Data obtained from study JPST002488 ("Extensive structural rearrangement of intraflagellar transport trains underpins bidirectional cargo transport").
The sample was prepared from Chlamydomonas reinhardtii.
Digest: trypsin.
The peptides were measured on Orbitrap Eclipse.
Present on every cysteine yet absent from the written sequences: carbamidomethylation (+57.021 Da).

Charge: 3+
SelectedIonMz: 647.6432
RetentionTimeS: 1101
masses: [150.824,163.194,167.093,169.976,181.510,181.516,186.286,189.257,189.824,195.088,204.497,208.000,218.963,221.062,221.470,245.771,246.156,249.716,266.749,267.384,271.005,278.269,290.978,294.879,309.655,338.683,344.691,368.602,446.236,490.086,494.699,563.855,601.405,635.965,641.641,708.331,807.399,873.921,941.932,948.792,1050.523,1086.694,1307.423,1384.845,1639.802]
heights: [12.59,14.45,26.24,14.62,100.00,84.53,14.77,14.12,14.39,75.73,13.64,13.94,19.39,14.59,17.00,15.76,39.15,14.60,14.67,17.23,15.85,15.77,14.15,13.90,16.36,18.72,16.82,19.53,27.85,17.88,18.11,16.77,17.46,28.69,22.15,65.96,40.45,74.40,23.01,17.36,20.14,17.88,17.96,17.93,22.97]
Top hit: GHSSEFVFDKVFDAEAR [90%]
Theoretical neutral mass: 1939.9064 Da
Mass error: +0.7 ppm
Bond coverage: 6 of 16
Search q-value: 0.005
Precursor neutral mass: 1939.908 Da
Order not shown by the fragments: G1-H2, S3-F8, D9-K10, F12-D13, A14-E15, A16-R17
Peak assignments:
mz,ion
167.093,a2
195.088,b2
246.156,y2
446.236,y4
641.641,precursor-H2O 3+
708.331,y6
807.399,y7
873.921,y15 2+
1050.523,y9